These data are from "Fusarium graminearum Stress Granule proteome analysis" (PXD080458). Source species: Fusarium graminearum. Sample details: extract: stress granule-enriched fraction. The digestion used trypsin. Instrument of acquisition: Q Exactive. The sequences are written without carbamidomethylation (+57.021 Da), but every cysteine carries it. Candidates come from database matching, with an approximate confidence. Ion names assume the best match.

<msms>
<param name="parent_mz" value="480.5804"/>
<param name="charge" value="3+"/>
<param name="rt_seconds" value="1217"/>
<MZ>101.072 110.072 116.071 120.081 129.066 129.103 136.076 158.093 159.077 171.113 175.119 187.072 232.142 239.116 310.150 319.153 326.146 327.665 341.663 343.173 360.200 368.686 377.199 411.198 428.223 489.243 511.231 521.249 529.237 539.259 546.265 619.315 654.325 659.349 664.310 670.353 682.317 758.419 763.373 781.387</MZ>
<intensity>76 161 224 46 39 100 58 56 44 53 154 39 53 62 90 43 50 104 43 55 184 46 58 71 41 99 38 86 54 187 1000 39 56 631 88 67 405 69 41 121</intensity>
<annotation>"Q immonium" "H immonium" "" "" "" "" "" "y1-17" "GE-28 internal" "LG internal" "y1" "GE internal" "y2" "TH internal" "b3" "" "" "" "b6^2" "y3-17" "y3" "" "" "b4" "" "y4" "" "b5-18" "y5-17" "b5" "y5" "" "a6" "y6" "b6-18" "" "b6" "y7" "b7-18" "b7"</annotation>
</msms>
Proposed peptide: ATHTQE[+14.0157]VLGEQGR, fairly high, 90%
PTMs: methylation on E6 | Formula: C59H98N20O22 | Matched intensity: 81% | Protein: 40S ribosomal protein S3 (FUG_LOCUS465452, A0A2H3HTA7) | Order not fixed by the main ion series: A1-H3